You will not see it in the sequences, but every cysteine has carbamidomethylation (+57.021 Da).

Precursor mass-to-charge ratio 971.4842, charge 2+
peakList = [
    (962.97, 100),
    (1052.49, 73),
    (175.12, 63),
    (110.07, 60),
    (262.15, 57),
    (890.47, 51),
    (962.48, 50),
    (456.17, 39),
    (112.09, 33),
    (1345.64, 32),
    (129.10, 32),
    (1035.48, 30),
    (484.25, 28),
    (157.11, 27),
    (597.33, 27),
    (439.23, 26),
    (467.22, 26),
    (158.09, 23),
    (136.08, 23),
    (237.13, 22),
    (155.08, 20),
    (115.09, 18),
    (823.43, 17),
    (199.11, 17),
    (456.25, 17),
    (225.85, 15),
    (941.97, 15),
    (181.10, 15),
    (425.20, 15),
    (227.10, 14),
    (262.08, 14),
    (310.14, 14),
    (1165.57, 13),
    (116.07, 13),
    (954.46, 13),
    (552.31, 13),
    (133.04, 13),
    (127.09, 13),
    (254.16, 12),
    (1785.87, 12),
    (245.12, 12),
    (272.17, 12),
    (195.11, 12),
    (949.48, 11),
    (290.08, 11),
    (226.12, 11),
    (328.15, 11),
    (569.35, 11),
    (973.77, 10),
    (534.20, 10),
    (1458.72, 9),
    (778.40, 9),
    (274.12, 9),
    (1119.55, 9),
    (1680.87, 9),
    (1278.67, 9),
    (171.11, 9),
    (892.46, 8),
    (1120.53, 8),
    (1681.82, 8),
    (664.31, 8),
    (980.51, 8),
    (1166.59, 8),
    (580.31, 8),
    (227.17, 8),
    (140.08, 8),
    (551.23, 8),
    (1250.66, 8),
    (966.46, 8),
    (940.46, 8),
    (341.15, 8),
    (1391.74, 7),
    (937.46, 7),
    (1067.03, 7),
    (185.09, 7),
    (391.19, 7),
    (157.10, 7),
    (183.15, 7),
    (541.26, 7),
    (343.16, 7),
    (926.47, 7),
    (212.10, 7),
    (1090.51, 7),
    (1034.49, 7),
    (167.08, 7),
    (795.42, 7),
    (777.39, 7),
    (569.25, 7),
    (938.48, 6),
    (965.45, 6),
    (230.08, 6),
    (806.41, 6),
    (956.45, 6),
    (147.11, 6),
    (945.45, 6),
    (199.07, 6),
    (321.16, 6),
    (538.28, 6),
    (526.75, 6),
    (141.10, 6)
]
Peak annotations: 175.12 (y1 +R) | 262.15 (y2 +S) | 391.19 (y3 +E) | 551.23 (y4 +C) | 664.31 (y5 +L) | 777.39 (y6 +L) | 890.47 (y7 +I) | 1119.55 (y9 +ND) | 1345.64 (y11 +PE) | 1458.72 (y12 +I) | 1785.87 (y15 +PTE) | 254.16 (b2 +RP) | 484.25 (b4 +TE) | 597.33 (b5 +I) | 823.43 (b7 +PE) | 937.46 (b8 +N) | 1052.49 (b9 +D) | 526.75 (b9^2) | 1165.57 (b10 +I) | 1278.67 (b11 +L) | 1391.74 (b12 +L) | 157.11 (y1-H2O) | 158.09 (y1-NH3) | 245.12 (y2-NH3) | 534.20 (y4-NH3) | 237.13 (b2-NH3) | 467.22 (b4-NH3) | 580.31 (b5-NH3) | 806.41 (b7-NH3) | 1034.49 (b9-H2O) | 1035.48 (b9-NH3) | 456.25 (a4) | 962.48 (parent-H2O^2) | 962.97 (parent-NH3^2) | 171.11 (internal PT-CO) | 181.10 (internal PT-H2O) | 199.11 (internal PT) | 227.10 (internal PE) | 227.17 (internal IL) | 230.08 (internal ND) | 262.08 (internal CE-CO) | 274.12 (internal LC) | 290.08 (internal CE) | 310.14 (internal PTE-H2O) | 328.15 (internal PTE) | 341.15 (internal PEN) | 343.16 (internal NDI) | 456.17 (internal PEND) | 569.25 (internal PENDI) | 112.09 (immonium R-NH3) | 133.04 (immonium C(cam))
Rank 1: RPTEIPENDILLCESR 99%
Chemical formula: C81H136N24O29S; Theoretical neutral mass: 1940.9626 Da; Error: -4.5 ppm; Neutral mass: 1940.954 Da; Termini: one end was not made by the enzyme; Order taken from the database: T3-E4, P6-E7

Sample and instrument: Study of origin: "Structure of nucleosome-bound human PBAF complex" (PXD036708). This one is from Homo sapiens. Recorded for this sample: strain: Expi293F; material: purified recombinant PBAF complex bound to acetylated nucleosome; treatment: DSS cross-linking with ADP-BeF3. Proteolysis: trypsin. Fragmentation: HCD; instrument: Q Exactive.